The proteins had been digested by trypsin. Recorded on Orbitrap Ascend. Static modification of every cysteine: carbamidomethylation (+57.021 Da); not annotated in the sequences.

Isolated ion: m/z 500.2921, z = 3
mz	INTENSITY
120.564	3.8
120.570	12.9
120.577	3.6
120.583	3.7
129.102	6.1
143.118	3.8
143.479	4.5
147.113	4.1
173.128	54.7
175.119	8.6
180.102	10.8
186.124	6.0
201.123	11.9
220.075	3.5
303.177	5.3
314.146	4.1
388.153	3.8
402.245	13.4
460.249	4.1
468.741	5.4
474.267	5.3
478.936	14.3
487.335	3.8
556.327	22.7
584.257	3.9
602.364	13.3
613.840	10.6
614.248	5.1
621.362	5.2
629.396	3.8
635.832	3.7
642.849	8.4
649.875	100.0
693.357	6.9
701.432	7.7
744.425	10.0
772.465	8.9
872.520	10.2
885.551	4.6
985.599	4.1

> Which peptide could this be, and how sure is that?
SLGGGAALKDIEIVR 99%

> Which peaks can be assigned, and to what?
173.128 = a2; 175.119 = y1; 201.123 = b2; 621.362 = y12++; 629.396 = y5; 649.875 = y13++; 744.425 = y6; 872.520 = y7; 985.599 = y8

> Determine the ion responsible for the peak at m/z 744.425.
At m/z 744.425: y6, corresponding to the last 6 residues (DIEIVR), charge 1+.